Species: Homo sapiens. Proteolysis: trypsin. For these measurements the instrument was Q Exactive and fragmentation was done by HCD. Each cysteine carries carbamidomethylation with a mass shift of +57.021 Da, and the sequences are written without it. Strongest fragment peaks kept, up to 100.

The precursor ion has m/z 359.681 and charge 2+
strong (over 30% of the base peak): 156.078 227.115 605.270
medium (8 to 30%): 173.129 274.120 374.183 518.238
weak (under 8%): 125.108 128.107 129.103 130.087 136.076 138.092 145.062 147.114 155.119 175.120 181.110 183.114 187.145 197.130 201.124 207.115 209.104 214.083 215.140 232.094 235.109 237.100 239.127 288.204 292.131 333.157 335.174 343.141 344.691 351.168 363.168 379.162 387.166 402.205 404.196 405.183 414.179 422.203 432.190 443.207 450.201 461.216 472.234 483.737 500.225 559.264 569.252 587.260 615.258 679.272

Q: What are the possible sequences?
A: LSGSFAH
Confidence in the match: confident

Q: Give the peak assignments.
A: y1 (156.08), y2 (227.12), y3 (374.18), y4 (461.22), y5 (518.24), y6 (605.27), b2 (201.12), y2-H2O (209.10), y4-H2O (443.21), y5-H2O (500.23), y6-H2O (587.26), b2-H2O (183.11), a2 (173.13), p-NH3^2 (351.17), int. SG (145.06), int. SF-CO (207.12), int. SGS-H2O (214.08), int. SGS (232.09), int. SF (235.11), int. GSF-H2O (274.12), int. GSF (292.13), int. GSFA (363.17), int. SGSF (379.16)

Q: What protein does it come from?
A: Lens fiber membrane intrinsic protein (LIM2, P55344), residues 33 to 39.

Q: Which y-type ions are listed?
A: y1, y2, y3, y4, y5 and y6.

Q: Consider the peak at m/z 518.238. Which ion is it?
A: At m/z 518.238 the ion is y5, which denotes the last 5 residues (GSFAH), charge 1+.

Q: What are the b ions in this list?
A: b2.